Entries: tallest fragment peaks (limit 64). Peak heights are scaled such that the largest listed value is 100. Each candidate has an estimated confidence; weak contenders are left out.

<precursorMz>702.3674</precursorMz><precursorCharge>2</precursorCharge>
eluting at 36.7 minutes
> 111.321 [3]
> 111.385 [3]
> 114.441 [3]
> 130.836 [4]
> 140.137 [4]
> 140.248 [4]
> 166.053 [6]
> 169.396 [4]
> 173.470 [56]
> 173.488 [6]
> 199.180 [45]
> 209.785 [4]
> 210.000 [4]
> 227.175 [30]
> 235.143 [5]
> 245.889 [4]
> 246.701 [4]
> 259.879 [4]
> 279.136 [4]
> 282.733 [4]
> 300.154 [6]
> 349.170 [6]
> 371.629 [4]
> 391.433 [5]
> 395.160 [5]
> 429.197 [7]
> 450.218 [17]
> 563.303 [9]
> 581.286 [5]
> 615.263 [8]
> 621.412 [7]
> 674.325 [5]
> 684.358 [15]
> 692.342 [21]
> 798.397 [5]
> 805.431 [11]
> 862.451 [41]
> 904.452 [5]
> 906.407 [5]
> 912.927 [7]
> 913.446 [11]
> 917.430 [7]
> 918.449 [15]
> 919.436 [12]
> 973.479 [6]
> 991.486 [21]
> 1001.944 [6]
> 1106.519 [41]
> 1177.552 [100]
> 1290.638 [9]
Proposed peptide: ILADEGIEITSDK, high, 99%
Modified residues: none
Bonds covered: 10 of 12
Source protein: 60S acidic ribosomal protein Rpp1-1 (rpp1b, B6K5P4)
Peak assignments: y11 (1177.552), a2 (199.180), y10 (1106.519), y8 (862.451), b2 (227.175), y9 (991.486), y6 (692.342), y4 (450.218), y7 (805.431), y5 (563.303), y12 (1290.638), int LADE (429.197), y9-H2O (973.479), int LAD (300.154), y3 (349.170), y6-H2O (674.325), b6-H2O (581.286)

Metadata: The material is from Schizosaccharomyces japonicus. The study asks which proteins stably or transiently associate with the nuclear poly(A)-binding protein Pab2 in fission yeast Schizosaccharomyces japonicus, as part of work on Pab2's role in centromeric heterochromatin. Biotinylated proteins from a strain expressing Pab2-TurboID were compared with those from the untagged parental strain. Cells lysed in RIPA buffer; biotinylated proteins captured on streptavidin beads, trypsin-digested, desalted on SOLAµ plates; label-free nanoLC-MS/MS (Easy-nLC 1200, 60-min C18 gradient) on Orbitrap Fusion; MaxQuant search. Sample conditions: material: vegetative cells; genotype: Pab2-TurboID fusion; treatment: bait: Pab2-TurboID proximity labeling; extract: streptavidin enrichment of biotinylated proteins. Peptides were generated by digestion with trypsin. Instrument: Orbitrap Fusion (fragmentation by HCD).